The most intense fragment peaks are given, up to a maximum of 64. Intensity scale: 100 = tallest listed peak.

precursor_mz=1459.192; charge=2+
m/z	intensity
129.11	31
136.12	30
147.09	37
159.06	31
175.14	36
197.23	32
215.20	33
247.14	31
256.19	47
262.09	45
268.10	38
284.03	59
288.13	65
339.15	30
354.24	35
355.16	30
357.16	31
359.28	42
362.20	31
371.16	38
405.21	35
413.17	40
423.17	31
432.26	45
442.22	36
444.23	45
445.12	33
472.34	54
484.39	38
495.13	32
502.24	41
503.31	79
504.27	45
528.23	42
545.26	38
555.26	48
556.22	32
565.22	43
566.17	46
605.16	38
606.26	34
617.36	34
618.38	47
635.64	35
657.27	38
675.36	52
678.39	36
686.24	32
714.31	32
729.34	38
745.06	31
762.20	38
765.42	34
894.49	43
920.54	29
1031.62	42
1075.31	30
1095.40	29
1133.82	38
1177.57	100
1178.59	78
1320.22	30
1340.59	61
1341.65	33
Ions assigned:
* 147.09 = y_1
* 262.09 = y_2
* 432.26 = y_4
* 503.31 = y_5
* 618.38 = y_6
* 765.42 = y_7
* 894.49 = y_8
* 1177.57 = y_11
* 1340.59 = y_12
* 215.20 = b_2
* 502.24 = b_5
* 129.11 = y_1-H2O
* 555.26 = b_6-H2O
* 136.12 = imm Y
* 159.06 = imm W
* 1178.59 = y_11 13C
* 1341.65 = y_12 13C
Best candidate: LTATDAYDWGLISAVYPADEFDAAVDK (high, 90%)
PTMs: none; Chemical formula: C133H193N29O45; Cleavages seen: 11 of 26; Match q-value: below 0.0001; Protein: Enoyl-CoA hydratase PaaB (MSMEG_5185, A0R2P3); Residues: 183-209; Measured neutral mass: 2916.369 Da

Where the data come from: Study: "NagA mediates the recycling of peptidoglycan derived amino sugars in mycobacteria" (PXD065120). The sample material stems from Mycolicibacterium smegmatis. Recorded for this sample: material: whole cells; medium: Middlebrook 7H9; time: mid-exponential phase (OD600 0.8); genotype: nagA deletion mutant. The peptides result from digestion with trypsin. The instrument in this experiment was Orbitrap Fusion. Fragment masses are of low resolution, good to about 0.5 m/z.